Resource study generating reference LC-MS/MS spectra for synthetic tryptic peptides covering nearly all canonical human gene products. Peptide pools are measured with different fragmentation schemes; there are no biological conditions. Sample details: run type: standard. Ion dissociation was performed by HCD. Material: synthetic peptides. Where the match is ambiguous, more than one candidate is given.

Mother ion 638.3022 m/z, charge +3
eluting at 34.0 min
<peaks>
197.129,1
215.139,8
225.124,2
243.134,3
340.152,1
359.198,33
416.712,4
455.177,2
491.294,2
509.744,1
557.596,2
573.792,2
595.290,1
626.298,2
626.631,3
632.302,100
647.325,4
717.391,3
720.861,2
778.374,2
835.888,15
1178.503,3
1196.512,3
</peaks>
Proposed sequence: EIDDFFKADDPESTKR, probability 99%
Modified residues: none; Calculated monoisotopic mass: 1911.8850 Da; Backbone bonds with an ion: 10 of 15; Measured neutral mass: 1911.885 Da; Order taken from the database: A8-D9, P11-E12, S13-R16
Ion assignments: 632.302: p-H2O 3+, 359.198: y6 2+, 835.888: y14 2+, 215.139: a2, 416.712: y7 2+, 647.325: y11 2+, 243.134: b2, 1178.503: b10-H2O, 1196.512: b10, 717.391: y6, 778.374: y13 2+, 720.861: y12 2+, 491.294: y4, 573.792: y10 2+, 225.124: b2-H2O, 557.596: y14 3+, 455.177: b4-H2O, 509.744: y9 2+, 340.152: b3-H2O, 595.290: y15 3+